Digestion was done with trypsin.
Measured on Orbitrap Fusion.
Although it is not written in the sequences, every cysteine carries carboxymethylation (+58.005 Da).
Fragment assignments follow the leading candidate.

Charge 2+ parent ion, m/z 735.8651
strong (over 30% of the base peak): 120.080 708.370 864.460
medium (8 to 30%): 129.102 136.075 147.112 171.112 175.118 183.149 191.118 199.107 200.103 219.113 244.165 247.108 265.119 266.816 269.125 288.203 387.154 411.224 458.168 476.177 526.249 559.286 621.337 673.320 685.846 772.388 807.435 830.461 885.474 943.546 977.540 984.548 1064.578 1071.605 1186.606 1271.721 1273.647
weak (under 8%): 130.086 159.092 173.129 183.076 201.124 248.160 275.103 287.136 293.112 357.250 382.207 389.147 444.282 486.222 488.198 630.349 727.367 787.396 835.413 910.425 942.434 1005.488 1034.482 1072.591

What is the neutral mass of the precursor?
1469.716 Da, which is the difference m/z − 1.00728 multiplied by 2.

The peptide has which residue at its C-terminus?
The residue is arginine (R).

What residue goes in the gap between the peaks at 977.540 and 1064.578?
The peaks are 87.038 apart, matching serine (S) with residue mass 87.032.

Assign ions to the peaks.
y1 +R at 175.118 | y2 +I at 288.203 | y5 +GFE at 621.337 | y6 +S at 708.370 | y7 +V at 807.435 | y8 +G at 864.460 | y9 +I at 977.540 | y10 +S at 1064.578 | b2 +EY at 293.112 | b2-H2O at 275.103 | b3-H2O at 389.147 | b4-H2O at 476.177 | a2 at 265.119 | immonium F at 120.080 | immonium Y at 136.075

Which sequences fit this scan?
1) EYNSIGVSGFEIR [0.99]

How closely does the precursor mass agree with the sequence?
Error +0.4 ppm vs. calculated m/z 735.8648.

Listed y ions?
y1, y2, y5, y6, y7, y8, y9 and y10.